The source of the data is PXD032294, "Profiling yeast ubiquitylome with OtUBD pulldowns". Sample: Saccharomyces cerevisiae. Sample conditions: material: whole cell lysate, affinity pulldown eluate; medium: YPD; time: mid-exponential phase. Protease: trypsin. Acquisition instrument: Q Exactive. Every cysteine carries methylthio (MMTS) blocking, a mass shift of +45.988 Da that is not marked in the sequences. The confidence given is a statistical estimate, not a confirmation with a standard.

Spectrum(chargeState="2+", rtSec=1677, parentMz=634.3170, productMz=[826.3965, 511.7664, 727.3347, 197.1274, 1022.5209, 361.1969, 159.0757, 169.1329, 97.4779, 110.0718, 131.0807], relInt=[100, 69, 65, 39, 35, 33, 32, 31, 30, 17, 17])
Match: SASPVVGEHQEK
Confidence: 90%
PTMs: none
Chemical formula: C53H86N16O20
Bonds covered: 4 of 11
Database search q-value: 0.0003
Protein: Serine/threonine-protein kinase KIN2 (KIN2, P13186)
Residues: 641-652
Order not shown by the fragments: S1-A2, P4-V5, G7-K12
Peak annotations: imm. H = 110.0718 | a_2 = 131.0807 | b_2 = 159.0757 | internal PV-28 = 169.1329 | internal PV = 197.1274 | y_9^2 = 511.7664 | y_6 = 727.3347 | y_7 = 826.3965 | y_9 = 1022.5209